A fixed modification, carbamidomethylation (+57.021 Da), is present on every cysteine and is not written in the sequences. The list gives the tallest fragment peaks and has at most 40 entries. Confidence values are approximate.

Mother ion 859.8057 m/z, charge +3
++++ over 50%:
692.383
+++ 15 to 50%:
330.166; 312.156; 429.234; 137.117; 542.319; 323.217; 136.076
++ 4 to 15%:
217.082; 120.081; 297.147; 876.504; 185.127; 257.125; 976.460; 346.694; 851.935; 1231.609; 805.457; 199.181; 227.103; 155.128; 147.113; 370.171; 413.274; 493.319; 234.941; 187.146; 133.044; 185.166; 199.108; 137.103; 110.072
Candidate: DTIVLLCK(+8)PEPELNAAIPSANPAK(+8)
How sure: 90%
Modified residues: a heavy SILAC label on K8 and a heavy SILAC label on K24
Precursor error: +3.8 ppm
Share of listed intensity explained: 77%
Protein match: Programmed cell death 6-interacting protein (PDCD6IP, Q8WUM4)
Residues: 518-541
Precursor neutral mass: 2576.395 Da
Fragment matches:
- 133.044: imm(C(cam))
- 137.117: y1-H2O
- 155.128: y1
- 185.127: int AI
- 199.108: int PE-CO
- 217.082: b2
- 227.103: int PE
- 257.125: int NAA
- 297.147: int CK(+8)
- 312.156: b3-H2O
- 323.217: y3
- 330.166: b3
- 346.694: y7²⁺
- 370.171: int PSAN
- 429.234: b4
- 542.319: b5
- 692.383: y7
- 876.504: y9

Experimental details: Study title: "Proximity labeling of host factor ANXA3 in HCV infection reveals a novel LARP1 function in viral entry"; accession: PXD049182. Sample details: organism: Homo sapiens; hepatitis C virus; strain: Huh7.5; material: cell lysate streptavidin pull-down; extract: biotinylated proteins, streptavidin enrichment, in-gel trypsin digest. Proteolysis: trypsin. Instrument: Q Exactive (fragmentation by HCD).